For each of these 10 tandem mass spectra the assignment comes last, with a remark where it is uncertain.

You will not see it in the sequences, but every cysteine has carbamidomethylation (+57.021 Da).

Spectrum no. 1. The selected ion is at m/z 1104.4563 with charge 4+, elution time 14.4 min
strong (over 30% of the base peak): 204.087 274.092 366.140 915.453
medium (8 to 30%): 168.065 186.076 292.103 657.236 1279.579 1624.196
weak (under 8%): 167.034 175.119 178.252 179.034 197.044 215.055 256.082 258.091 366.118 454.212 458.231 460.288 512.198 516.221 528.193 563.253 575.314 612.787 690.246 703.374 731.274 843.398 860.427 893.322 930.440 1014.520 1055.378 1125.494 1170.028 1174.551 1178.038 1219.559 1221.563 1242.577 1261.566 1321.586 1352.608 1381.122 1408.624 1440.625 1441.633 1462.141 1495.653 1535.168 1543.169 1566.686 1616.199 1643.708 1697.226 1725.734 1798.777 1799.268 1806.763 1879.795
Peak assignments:
m/z 168.07: ox HexNAc-2H2O
m/z 175.12: y1
m/z 186.08: ox HexNAc-H2O
m/z 204.09: ox HexNAc
m/z 274.09: ox NeuAc-H2O
m/z 292.10: ox NeuAc
m/z 366.14: ox HexHexNAc
m/z 458.23: y8^2+
m/z 460.29: y4
m/z 512.20: ox HexHexNAcFuc
m/z 528.19: ox Hex2HexNAc
m/z 575.31: y5
m/z 657.24: ox HexHexNAcNeuAc
m/z 703.37: y6
m/z 843.40: b8-17
m/z 860.43: b8
m/z 915.45: y8
m/z 930.44: b9-17
m/z 1014.52: y9
m/z 1174.55: y10
m/z 1178.04: Y0^2+
m/z 1279.58: Y1^2+
m/z 1321.59: y11
m/z 1352.61: Y1+Fuc^2+
m/z 1381.12: Y2^2+
m/z 1408.62: y12
m/z 1440.63: b13
m/z 1441.63: b13 isotope
m/z 1462.14: Y3^2+
m/z 1495.65: y13
m/z 1543.17: Y4^2+
m/z 1566.69: y14
m/z 1624.20: Y5^2+
Leading candidate: GLTFQQN[+2059.7349]ASSM[+15.9949]CVPDQDTAIR, 0.90
Modifications: an N-glycan of composition HexNAc4Hex5Fuc1NeuAc1 on N7 and oxidation on M11
Cleavages seen: 11 of 20
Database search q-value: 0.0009

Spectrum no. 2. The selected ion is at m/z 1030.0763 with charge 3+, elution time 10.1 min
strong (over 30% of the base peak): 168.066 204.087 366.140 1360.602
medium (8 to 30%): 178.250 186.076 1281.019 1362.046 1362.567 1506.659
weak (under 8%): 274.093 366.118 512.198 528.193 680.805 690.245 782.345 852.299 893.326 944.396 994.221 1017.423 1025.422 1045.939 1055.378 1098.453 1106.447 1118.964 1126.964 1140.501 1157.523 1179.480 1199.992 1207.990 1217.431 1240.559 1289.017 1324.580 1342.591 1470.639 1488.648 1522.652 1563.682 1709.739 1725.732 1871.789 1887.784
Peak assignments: no ion series assigned
Leading candidate: no reliable match

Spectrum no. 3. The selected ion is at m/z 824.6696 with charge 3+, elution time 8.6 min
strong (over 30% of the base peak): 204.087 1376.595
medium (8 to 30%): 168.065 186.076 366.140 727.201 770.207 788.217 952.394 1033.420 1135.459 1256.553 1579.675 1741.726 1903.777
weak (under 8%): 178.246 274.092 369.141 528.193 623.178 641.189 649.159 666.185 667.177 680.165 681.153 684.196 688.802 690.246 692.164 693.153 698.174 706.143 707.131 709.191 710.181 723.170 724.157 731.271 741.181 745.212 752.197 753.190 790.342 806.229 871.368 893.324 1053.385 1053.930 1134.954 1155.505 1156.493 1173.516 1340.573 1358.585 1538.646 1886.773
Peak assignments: no ion series assigned
Leading candidate: not identified

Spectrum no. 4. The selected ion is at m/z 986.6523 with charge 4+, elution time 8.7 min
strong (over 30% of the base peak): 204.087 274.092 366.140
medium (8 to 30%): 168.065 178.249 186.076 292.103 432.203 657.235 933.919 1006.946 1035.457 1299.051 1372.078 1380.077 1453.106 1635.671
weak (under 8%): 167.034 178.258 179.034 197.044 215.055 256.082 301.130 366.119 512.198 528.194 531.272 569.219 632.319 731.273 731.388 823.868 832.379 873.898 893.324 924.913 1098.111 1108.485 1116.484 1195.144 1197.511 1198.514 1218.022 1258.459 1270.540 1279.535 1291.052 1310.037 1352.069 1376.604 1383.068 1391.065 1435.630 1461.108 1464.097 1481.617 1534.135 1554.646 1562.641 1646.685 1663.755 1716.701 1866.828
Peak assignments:
m/z 168.07: ox HexNAc-2H2O
m/z 186.08: ox HexNAc-H2O
m/z 204.09: ox HexNAc
m/z 301.13: b2
m/z 366.14: ox HexHexNAc
m/z 432.20: y3
m/z 512.20: ox HexHexNAcFuc
m/z 528.19: ox Hex2HexNAc
m/z 531.27: y4
m/z 632.32: y5
m/z 731.39: y6
m/z 832.38: Y0^2+
m/z 933.92: Y1^2+
m/z 1006.95: Y1+Fuc^2+
m/z 1035.46: Y2^2+
m/z 1108.49: Y2+Fuc^2+
m/z 1116.48: Y3^2+
m/z 1197.51: Y4^2+
m/z 1663.76: Y0
m/z 1866.83: Y1
Leading candidate: HYTNSSQDVTVPCR with an N-glycan of about 2280 Da, composition not settled, 0.90

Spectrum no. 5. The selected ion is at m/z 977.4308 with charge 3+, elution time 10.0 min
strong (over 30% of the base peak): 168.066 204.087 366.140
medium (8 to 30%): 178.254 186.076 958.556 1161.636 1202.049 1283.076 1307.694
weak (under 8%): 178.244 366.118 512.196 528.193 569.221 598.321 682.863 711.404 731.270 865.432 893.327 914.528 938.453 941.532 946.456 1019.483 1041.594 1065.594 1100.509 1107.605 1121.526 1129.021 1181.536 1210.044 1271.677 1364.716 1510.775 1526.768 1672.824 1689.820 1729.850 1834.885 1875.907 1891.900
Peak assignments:
m/z 168.07: ox HexNAc-2H2O
m/z 186.08: ox HexNAc-H2O
m/z 204.09: ox HexNAc
m/z 366.14: ox HexHexNAc
m/z 512.20: ox HexHexNAcFuc
m/z 528.19: ox Hex2HexNAc
m/z 598.32: b6
m/z 682.86: Y2^2+
m/z 711.40: b7
m/z 958.56: Y0
m/z 1161.64: Y1
m/z 1307.69: Y1+Fuc
m/z 1364.72: Y2
m/z 1510.78: Y2+Fuc
m/z 1526.77: Y3
Leading candidate: TPLTAN[+1971.7189]ITK, 0.90
Modifications: an N-glycan of composition HexNAc5Hex5Fuc1 on N6
Cleavages seen: 2 of 8
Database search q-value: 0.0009

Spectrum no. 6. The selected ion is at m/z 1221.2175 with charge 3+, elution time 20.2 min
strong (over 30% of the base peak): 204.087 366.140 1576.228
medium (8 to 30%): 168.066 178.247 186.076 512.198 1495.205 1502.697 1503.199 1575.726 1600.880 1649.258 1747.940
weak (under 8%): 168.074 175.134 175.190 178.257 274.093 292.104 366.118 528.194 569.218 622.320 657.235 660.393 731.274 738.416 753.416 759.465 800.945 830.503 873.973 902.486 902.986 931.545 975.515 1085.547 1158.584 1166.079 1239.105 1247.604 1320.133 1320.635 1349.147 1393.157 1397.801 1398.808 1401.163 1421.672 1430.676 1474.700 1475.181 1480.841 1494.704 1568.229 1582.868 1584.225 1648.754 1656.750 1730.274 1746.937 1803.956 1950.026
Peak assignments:
m/z 168.07: ox HexNAc-2H2O
m/z 186.08: ox HexNAc-H2O
m/z 204.09: ox HexNAc
m/z 274.09: ox NeuAc-H2O
m/z 292.10: ox NeuAc
m/z 366.14: ox HexHexNAc
m/z 512.20: ox HexHexNAcFuc
m/z 528.19: ox Hex2HexNAc
m/z 622.32: b7-17
m/z 657.24: ox HexHexNAcNeuAc
m/z 660.39: y6
m/z 738.42: b8
m/z 759.47: y7
m/z 800.95: Y1^2+
m/z 830.50: y8
m/z 873.97: Y1+Fuc^2+
m/z 902.49: Y2^2+
m/z 902.99: Y2^2+ isotope
m/z 931.55: y9
m/z 975.52: Y2+Fuc^2+
m/z 1397.80: Y0
m/z 1398.81: Y0 isotope
m/z 1600.88: Y1
m/z 1746.94: Y1+Fuc
m/z 1747.94: Y1+Fuc isotope
m/z 1803.96: Y2
m/z 1950.03: Y2+Fuc
Leading candidate: VPGN[+2262.8143]VTAVLGETLK selected as M+1, 0.90
Modifications: an N-glycan of composition HexNAc5Hex5Fuc1NeuAc1 on N4
Cleavages seen: 4 of 13
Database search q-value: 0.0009
Protein: Polymeric immunoglobulin receptor (PIGR, P01833)

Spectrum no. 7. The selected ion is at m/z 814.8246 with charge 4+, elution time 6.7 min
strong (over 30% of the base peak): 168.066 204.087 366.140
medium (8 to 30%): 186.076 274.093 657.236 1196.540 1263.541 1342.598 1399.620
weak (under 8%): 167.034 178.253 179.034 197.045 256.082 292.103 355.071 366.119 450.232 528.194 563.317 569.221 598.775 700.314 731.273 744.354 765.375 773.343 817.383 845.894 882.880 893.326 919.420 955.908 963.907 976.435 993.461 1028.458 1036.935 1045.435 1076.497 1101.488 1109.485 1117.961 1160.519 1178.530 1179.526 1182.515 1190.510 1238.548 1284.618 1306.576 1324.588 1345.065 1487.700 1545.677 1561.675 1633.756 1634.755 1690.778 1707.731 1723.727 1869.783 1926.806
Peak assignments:
m/z 168.07: ox HexNAc-2H2O
m/z 186.08: ox HexNAc-H2O
m/z 204.09: ox HexNAc
m/z 274.09: ox NeuAc-H2O
m/z 292.10: ox NeuAc
m/z 366.14: ox HexHexNAc
m/z 450.23: y4
m/z 528.19: ox Hex2HexNAc
m/z 563.32: y5
m/z 598.78: Y1^2+
m/z 657.24: ox HexHexNAcNeuAc
m/z 700.31: Y2^2+
m/z 765.38: y7
m/z 773.34: Y2+Fuc^2+
m/z 993.46: Y0
m/z 1196.54: Y1
m/z 1342.60: Y1+Fuc
m/z 1399.62: Y2
m/z 1545.68: Y2+Fuc
m/z 1561.68: Y3
m/z 1723.73: Y4
Leading candidate: N[+2262.8143]NSDISSTR, 0.90
Modifications: an N-glycan of composition HexNAc5Hex5Fuc1NeuAc1 on N1
Cleavages seen: 3 of 8
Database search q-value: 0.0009
Protein: Immunoglobulin heavy constant mu (IGHM, P01871)

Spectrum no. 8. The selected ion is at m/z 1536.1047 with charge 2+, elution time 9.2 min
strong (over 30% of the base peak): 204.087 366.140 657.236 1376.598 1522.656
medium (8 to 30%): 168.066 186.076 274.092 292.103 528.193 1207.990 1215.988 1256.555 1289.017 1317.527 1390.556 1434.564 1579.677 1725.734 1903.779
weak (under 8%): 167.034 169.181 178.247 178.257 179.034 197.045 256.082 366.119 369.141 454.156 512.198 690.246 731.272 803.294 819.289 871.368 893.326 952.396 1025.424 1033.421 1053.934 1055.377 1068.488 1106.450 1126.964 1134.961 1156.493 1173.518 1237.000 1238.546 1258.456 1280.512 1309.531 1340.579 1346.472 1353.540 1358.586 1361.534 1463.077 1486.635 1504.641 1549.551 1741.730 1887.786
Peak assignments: no ion series assigned
Leading candidate: no peptide assigned

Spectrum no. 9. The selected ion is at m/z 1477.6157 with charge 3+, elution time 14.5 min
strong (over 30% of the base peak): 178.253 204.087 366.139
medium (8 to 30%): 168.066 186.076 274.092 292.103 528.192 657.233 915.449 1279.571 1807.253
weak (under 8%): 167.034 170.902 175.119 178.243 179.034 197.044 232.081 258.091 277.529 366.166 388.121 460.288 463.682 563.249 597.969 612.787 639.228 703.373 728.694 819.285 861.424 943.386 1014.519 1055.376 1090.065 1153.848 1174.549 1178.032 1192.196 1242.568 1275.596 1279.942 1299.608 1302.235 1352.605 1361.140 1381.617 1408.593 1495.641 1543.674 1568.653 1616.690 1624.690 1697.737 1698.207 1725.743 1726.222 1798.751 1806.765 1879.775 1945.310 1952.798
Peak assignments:
m/z 168.07: ox HexNAc-2H2O
m/z 175.12: y1
m/z 186.08: ox HexNAc-H2O
m/z 204.09: ox HexNAc
m/z 274.09: ox NeuAc-H2O
m/z 292.10: ox NeuAc
m/z 366.14: ox HexHexNAc
m/z 460.29: y4
m/z 528.19: ox Hex2HexNAc
m/z 657.23: ox HexHexNAcNeuAc
m/z 703.37: y6
m/z 915.45: y8
m/z 1014.52: y9
m/z 1174.55: y10
m/z 1178.03: Y0^2+
m/z 1279.57: Y1^2+
m/z 1495.64: y13
Leading candidate: GLTFQQNASSM[+15.9949]CVPDQDTAIR with an N-glycan of about 2076 Da, composition not settled, 0.90

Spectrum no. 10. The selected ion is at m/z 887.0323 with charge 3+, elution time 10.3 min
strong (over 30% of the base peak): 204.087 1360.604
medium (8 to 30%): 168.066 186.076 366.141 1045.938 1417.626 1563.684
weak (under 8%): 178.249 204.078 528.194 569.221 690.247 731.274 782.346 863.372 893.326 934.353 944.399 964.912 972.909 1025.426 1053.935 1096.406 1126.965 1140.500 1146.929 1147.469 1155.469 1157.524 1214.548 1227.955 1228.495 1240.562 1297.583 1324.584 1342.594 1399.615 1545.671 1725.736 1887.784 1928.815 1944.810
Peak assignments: no ion series assigned
Leading candidate: none found

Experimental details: The sample was sourced from Homo sapiens. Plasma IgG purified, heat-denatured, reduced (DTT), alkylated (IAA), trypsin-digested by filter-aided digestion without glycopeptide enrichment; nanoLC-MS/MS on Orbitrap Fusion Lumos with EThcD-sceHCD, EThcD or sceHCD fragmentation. Enzyme: trypsin. Spectra were recorded on Orbitrap Fusion Lumos using HCD fragmentation.